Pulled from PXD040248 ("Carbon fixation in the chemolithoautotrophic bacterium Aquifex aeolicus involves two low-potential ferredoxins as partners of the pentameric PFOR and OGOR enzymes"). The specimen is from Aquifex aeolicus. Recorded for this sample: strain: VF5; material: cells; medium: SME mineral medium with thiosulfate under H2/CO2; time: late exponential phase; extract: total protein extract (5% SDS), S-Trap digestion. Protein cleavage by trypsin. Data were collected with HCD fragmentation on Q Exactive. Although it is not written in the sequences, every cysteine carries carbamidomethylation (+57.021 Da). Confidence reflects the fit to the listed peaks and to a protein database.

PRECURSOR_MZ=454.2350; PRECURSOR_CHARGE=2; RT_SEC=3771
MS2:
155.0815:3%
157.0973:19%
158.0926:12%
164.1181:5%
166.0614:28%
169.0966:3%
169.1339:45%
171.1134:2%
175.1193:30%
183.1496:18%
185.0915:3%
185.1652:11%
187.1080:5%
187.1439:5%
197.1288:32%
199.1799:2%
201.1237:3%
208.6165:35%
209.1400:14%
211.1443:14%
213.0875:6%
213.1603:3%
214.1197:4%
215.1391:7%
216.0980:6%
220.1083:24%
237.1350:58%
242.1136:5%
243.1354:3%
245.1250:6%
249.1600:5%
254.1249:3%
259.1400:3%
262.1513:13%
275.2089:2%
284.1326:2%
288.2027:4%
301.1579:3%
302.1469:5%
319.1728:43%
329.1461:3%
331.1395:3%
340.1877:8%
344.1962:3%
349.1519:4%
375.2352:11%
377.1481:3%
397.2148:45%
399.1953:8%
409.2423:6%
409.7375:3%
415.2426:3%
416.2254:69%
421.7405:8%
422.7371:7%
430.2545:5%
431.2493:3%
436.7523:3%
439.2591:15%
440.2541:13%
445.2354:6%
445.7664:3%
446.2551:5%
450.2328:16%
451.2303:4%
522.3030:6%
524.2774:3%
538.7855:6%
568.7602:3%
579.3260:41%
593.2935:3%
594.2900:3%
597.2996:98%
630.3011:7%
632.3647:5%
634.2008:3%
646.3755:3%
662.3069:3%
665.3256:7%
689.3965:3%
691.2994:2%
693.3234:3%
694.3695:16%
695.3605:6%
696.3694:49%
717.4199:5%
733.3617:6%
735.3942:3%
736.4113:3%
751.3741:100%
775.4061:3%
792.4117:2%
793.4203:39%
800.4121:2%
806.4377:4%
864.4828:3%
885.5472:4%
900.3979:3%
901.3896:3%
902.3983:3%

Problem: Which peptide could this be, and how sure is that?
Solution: GVGDGFISR
Estimated confidence: 0.99

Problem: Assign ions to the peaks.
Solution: b2 = 157.10; y1-NH3 = 158.09; y1 = 175.12; b3 = 214.12; y2-NH3 = 245.13; y2 = 262.15; b4 = 329.15; y3 = 375.24; internal GDGF = 377.15; p-H2O²⁺ = 445.24; y4 = 522.30; y5 = 579.33; y7 = 751.37

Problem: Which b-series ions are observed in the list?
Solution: b2, b3 and b4.

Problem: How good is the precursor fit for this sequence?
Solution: The theoretical m/z is 454.2352, which gives an error of -0.5 ppm.

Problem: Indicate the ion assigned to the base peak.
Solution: Identity of m/z 751.3741: y7 - the last 7 residues (GDGFISR), charge 1+.